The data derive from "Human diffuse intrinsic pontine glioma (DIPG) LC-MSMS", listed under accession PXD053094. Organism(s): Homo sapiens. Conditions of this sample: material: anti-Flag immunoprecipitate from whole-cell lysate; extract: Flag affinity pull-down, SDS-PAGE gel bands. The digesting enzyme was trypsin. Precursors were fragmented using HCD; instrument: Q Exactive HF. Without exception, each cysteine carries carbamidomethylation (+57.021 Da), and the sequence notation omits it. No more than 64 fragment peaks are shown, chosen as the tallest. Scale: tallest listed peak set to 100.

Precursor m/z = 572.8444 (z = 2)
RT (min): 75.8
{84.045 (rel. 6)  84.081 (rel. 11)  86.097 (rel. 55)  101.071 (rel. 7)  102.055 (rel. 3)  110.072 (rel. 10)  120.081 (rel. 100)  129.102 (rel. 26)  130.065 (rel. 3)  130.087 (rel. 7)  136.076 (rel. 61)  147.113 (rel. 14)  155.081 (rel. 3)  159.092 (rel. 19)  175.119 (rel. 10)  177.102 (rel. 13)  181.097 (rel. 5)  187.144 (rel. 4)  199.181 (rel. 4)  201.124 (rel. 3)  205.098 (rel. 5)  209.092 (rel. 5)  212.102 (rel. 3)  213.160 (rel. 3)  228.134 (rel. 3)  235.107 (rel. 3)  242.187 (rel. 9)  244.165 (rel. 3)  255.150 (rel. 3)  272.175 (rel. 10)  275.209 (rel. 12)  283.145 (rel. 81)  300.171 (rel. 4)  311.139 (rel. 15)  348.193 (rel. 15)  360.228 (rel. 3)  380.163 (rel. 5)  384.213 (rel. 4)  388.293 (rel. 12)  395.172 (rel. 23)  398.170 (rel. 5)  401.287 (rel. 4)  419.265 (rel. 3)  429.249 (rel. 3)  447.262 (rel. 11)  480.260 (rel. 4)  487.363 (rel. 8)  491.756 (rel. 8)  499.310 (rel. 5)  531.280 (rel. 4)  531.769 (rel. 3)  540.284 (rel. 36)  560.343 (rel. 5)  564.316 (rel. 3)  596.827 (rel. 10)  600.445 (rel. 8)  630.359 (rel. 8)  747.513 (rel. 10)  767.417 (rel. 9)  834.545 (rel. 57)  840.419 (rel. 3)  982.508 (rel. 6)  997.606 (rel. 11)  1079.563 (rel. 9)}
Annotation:
- 147.113: y1 +K
- 275.209: y2 +K
- 388.293: y3 +L
- 487.363: y4 +V
- 600.445: y5 +L
- 747.513: y6 +F
- 834.545: y7 +S
- 997.606: y8 +Y
- 499.310: y8++
- 311.139: b2 +FY
- 398.170: b3 +S
- 129.102: y1-H2O
- 130.087: y1-NH3
- 380.163: b3-H2O
- 283.145: a2
- 213.160: int LV
- 235.107: int SF
- 242.187: int LK
- 348.193: int SFL
- 360.228: int FLV
- 447.262: int SFLV
- 84.081: imm. K-NH3
- 86.097: imm. L/I
- 120.081: imm. F
- 136.076: imm. Y
Hits: {"FYSFLVLKK": 0.99}
Intensity explained: 67%
Bond coverage: 8 of 8